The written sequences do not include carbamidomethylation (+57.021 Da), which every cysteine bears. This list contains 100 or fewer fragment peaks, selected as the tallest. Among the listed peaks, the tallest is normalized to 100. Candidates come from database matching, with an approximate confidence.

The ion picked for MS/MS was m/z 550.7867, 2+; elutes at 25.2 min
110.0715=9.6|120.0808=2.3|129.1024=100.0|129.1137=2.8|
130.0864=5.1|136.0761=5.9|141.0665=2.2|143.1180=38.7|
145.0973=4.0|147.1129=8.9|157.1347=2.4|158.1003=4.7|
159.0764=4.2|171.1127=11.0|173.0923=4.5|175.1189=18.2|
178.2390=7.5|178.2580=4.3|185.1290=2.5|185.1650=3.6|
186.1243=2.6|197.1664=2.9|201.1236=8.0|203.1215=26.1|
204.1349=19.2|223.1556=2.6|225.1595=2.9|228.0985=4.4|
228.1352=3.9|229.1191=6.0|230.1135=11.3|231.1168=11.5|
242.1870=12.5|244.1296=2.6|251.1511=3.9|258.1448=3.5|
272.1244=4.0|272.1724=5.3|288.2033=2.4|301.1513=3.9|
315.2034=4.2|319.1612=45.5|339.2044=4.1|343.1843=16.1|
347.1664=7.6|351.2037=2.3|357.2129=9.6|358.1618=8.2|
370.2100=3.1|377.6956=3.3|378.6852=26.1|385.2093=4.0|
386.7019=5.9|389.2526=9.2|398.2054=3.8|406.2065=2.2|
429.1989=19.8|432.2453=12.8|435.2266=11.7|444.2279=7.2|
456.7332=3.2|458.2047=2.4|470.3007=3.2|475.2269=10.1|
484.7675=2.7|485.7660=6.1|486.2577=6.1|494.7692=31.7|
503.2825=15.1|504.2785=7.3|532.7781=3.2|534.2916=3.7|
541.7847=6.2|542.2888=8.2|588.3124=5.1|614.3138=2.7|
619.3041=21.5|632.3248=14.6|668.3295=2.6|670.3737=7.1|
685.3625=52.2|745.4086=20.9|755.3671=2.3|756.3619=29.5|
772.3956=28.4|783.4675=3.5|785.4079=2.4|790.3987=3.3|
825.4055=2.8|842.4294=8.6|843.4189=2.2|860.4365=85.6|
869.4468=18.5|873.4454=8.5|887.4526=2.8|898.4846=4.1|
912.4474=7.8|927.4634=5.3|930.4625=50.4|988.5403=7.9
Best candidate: GIGTSPIQGDR (very strong)
Theoretical neutral mass: 1099.5622 Da; Mass error: -3.0 ppm; Explained intensity: 28%; Measured neutral mass: 1099.559 Da; Termini: one end was not made by the enzyme
Fragment matches: 175.1189 [y1] | 347.1664 [y3] | 475.2269 [y4] | 588.3124 [y5] | 685.3625 [y6] | 343.1843 [y6++] | 772.3956 [y7] | 386.7019 [y7++] | 873.4454 [y8] | 930.4625 [y9] | 171.1127 [b2] | 228.1352 [b3] | 458.2047 [y4-NH3] | 668.3295 [y6-NH3] | 755.3671 [y7-NH3] | 377.6956 [y7-H2O++] | 912.4474 [y9-H2O] | 456.7332 [y9-H2O++] | 398.2054 [b5-H2O] | 143.1180 [a2] | 541.7847 [parent-H2O++] | 339.2044 [internal PIQ] | 129.1137 [imm. R] | 542.2888 [parent-H2O++ 13C]

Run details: This one is from Moorella thermoacetica ATCC 39073. Experimental condition: strain: ATCC 39073. The enzyme used for digestion was trypsin. Acquisition: HCD on Orbitrap Fusion Lumos.